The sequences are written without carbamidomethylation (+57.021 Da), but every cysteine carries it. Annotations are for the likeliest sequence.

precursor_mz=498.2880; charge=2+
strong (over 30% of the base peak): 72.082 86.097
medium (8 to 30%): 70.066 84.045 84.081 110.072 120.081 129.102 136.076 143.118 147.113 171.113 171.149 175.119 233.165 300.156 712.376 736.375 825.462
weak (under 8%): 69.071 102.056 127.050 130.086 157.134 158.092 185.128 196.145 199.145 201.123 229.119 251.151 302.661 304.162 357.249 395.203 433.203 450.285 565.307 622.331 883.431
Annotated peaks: 147.113 = y1 | 450.285 = y3 | 565.307 = y4 | 712.376 = y5 | 825.462 = y6 | 171.113 = b2 | 129.102 = y1-H2O | 130.086 = y1-NH3 | 143.118 = a2 | 72.082 = immonium V | 84.081 = immonium K-NH3 | 86.097 = immonium L/I | 120.081 = immonium F
Suggested sequence: AVIFDRFK (high, 99%)
Mods: none
Chemical formula: C48H74N12O11
Explained intensity: 55%
Cleavages seen: 5 of 7
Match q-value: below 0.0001
Protein match: Prohibitin (EmuJ_000738700, A0A068Y4X6)
Position in protein: 39-46
Precursor neutral mass: 994.561 Da

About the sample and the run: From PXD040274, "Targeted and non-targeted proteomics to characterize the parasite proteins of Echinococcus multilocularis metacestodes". Organism: Echinococcus multilocularis. Experimental condition: material: metacestode vesicle tissue; method: nanoLC C18, Q Exactive, data-dependent label-free. The enzyme used for digestion was trypsin. Fragmentation technique: HCD.